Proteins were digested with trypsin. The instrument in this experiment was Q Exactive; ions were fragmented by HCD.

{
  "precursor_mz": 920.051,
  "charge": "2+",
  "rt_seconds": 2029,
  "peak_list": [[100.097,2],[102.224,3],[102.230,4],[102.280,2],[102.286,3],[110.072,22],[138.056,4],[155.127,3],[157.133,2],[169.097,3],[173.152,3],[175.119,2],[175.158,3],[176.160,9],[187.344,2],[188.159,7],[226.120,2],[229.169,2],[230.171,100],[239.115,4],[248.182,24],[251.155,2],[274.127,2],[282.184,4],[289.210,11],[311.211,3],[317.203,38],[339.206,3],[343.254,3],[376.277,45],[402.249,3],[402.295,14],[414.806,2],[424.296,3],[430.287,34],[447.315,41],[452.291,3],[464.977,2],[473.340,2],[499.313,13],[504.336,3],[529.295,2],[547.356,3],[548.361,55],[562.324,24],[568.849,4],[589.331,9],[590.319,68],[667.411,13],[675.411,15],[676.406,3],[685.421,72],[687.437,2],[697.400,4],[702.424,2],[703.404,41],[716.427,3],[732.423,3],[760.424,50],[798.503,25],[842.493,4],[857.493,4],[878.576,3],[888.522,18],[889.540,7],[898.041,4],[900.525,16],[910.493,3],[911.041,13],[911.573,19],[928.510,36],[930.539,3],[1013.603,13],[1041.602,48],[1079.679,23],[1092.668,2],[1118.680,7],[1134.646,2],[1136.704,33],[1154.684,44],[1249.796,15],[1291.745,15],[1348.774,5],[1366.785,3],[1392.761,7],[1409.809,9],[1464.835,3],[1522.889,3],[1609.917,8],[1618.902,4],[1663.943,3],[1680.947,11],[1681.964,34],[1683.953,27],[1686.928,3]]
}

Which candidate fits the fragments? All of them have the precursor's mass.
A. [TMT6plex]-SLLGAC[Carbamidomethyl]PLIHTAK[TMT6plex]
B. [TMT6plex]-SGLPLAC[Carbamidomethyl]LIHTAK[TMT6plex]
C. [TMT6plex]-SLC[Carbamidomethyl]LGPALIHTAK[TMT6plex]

C
Matches among the b and y ions: 16 for A, 14 for B and 21 for C.

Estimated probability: 0.99
Annotation:
376.277	y1+
447.315	y2+
548.361	y3+
685.421	y4+
798.503	y5+
1079.679	y8+
1136.704	y9+
568.849	y9++
1249.796	y10+
1409.809	y11+
1522.889	y12+
317.203	b1+
430.287	b2+
590.319	b3+
703.404	b4+
760.424	b5+
928.510	b7+
1041.602	b8+
1154.684	b9+
1291.745	b10+
732.423	b12++
667.411	y4-H2O+
1118.680	y9-H2O+
910.493	b7-H2O+
289.210	a1+
402.295	a2+
562.324	a3+
675.411	a4+
900.525	a7+
1013.603	a8+
911.041	precursor-H2O++
169.097	int PA
226.120	int GPA
239.115	int HT
282.184	int PAL
339.206	int LGPA
110.072	H immonium
230.171	whole tag